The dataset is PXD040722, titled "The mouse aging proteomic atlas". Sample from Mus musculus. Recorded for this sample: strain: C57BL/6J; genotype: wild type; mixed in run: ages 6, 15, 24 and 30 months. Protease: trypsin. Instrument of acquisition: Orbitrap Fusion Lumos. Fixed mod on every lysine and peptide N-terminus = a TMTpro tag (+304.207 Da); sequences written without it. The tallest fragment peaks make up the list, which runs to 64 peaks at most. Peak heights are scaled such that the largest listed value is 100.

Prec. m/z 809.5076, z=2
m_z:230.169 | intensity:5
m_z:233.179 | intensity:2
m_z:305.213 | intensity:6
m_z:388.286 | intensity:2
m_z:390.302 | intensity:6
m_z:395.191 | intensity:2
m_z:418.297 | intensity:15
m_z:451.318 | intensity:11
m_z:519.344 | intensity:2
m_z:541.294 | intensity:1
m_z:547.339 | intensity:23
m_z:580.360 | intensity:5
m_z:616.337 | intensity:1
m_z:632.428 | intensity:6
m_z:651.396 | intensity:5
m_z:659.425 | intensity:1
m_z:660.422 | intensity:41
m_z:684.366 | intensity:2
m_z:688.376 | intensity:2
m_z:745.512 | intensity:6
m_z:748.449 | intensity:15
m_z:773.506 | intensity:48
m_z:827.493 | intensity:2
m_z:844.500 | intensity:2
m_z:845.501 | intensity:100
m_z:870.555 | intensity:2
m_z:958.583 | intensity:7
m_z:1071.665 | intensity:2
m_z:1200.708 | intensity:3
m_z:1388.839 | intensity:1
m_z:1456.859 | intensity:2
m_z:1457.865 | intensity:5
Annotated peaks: 451.32 (y(1)) | 580.36 (y(2)) | 651.40 (y(3)) | 748.45 (y(4)) | 845.50 (y(5)) | 958.58 (y(6)) | 1071.67 (y(7)) | 1200.71 (y(8)) | 418.30 (b(1)) | 547.34 (b(2)) | 660.42 (b(3)) | 773.51 (b(4)) | 870.56 (b(5)) | 827.49 (y(5)-H2O) | 390.30 (a(1)) | 519.34 (a(2)) | 632.43 (a(3)) | 745.51 (a(4)) | 395.19 (internal PPAE) | 305.21 (cleaved tag)
Candidate peptides:
1. IELLPPAEK - 0.99
Modifications: only the fixed ones
Precursor mass error: +0.5 ppm
Share of listed intensity explained: 92%
Bond coverage: 8 of 8
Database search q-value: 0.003
Source protein: Sorbin and SH3 domain-containing protein 1 (Sorbs1, Q62417)
Location: 1103-1111
Species: Mus musculus
Cleavage: one end was not made by the enzyme
Order not shown by the fragments: none